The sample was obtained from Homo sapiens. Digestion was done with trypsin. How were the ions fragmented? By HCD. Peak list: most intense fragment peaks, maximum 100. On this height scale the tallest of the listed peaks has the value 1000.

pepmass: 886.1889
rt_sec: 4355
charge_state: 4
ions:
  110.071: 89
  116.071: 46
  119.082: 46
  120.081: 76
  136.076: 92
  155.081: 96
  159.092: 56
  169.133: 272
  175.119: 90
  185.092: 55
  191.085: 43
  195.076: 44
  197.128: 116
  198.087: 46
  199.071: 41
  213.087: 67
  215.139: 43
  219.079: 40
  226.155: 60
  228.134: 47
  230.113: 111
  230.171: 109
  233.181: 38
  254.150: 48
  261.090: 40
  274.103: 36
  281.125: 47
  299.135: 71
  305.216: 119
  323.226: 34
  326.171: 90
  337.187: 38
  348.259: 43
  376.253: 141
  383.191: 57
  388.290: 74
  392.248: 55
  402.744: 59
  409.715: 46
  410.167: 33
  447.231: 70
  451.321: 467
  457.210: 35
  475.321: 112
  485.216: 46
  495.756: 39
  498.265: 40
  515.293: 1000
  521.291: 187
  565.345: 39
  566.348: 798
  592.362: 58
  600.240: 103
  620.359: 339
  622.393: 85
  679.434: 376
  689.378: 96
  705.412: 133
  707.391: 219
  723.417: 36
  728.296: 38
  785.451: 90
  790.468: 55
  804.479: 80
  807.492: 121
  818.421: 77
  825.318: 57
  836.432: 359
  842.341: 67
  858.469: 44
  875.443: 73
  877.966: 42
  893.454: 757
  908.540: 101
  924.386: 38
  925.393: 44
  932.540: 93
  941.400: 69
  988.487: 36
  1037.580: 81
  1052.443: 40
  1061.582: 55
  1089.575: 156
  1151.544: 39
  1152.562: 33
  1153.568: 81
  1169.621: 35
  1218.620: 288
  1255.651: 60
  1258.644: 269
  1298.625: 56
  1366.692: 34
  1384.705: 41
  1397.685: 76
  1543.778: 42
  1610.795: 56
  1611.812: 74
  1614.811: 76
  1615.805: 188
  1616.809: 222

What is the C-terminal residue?
Lysine, K.

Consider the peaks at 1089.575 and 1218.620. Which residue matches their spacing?
Measured gap 129.045 versus residue mass 129.043: a match to glutamate (E).

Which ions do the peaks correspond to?
566.348 is y2, 893.454 is b6, 451.321 is y1, 679.434 is y3, 836.432 is b5, 620.359 is b3, 1218.620 is b9, 169.133 is int. PV-CO, 707.391 is b4, 521.291 is b2, 1089.575 is b8, 807.492 is y4, 305.216 is tag ion, 197.128 is int. PV, 230.113 is int. TQ, 600.240 is int. PSNWD, 908.540 is y5, 155.081 is int. GP, 689.378 is b4-H2O, 326.171 is int. PVE, 1037.580 is y6, 1153.568 is y17-H2O^2, 818.421 is b5-H2O, 875.443 is b6-H2O, 299.135 is int. PSN, 1255.651 is y8, 592.362 is a3, 383.191 is int. EGPV, 159.092 is imm W, 790.468 is y4-NH3, 1061.582 is a8, 185.092 is int. PS, 392.248 is b1, 254.150 is int. GPV, 228.134 is int. VQ, 281.125 is int. PSN-H2O, 485.216 is int. PSNW, 191.085 is int. SM-CO, 1384.705 is b11-H2O, 219.079 is int. SM, 261.090 is int. ME, 274.103 is int. SEG, 1366.692 is y9-NH3

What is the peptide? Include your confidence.
[+304.2071]-SEVSEGPVEPSNWDQNVQSMETQIDK[+304.2071], 0.99

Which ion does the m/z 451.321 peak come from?
The ion y1 gives the peak at m/z 451.321; it corresponds to the last residue (K), charge 1+.